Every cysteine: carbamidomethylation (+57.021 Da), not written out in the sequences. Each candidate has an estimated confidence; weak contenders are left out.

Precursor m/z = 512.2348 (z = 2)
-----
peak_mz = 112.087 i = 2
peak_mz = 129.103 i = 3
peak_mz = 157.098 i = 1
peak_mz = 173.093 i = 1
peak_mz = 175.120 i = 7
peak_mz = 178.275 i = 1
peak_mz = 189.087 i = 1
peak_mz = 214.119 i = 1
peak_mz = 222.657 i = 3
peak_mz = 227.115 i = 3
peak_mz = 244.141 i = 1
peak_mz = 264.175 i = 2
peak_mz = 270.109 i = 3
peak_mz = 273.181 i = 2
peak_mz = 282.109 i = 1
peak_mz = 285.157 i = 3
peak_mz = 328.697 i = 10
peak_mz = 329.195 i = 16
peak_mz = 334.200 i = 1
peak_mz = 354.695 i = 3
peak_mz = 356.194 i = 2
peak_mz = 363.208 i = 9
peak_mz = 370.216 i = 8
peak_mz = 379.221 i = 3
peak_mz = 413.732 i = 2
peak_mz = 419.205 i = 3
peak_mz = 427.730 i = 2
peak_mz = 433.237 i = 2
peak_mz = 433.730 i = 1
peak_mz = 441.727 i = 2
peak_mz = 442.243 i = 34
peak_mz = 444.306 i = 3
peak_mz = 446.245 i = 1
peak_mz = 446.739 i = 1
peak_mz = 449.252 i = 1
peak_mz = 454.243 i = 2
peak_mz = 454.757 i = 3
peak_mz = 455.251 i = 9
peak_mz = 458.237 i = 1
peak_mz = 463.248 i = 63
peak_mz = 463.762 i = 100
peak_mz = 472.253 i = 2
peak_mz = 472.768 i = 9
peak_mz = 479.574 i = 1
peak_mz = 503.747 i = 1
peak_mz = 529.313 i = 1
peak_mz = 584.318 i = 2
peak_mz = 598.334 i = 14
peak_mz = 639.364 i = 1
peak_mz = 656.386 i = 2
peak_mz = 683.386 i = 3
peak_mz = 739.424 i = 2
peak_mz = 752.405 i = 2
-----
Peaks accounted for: immonium R-NH3 = 112.087, a2 = 173.093, y1 = 175.120, b3-H3PO4 = 270.109, y5++ = 328.697, y6-H3PO4++ = 363.208, y7-H3PO4++ = 427.730, y3 = 444.306, p-H3PO4++ = 463.248, y5-NH3 = 639.364, y5 = 656.386
Peptide candidates:
1. AES(ph)PDLRR	0.99
Modified residues: phosphorylation on S3 | Chemical formula: C38H67N14O17P | Monoisotopic mass: 1022.4546 Da | Mass error: +0.4 ppm | Intensity explained: 28% | Cleavages seen: 3 of 7 | Residues the ladder does not order: A1-S3, P4-D5, L6-R7

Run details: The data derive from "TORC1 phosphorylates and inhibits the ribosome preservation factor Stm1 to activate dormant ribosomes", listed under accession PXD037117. Species listed for the study: Saccharomyces cerevisiae and Homo sapiens. Conditions of this sample: extract: phosphopeptides (Fe(III)-IMAC enrichment). Run on Orbitrap Fusion Lumos.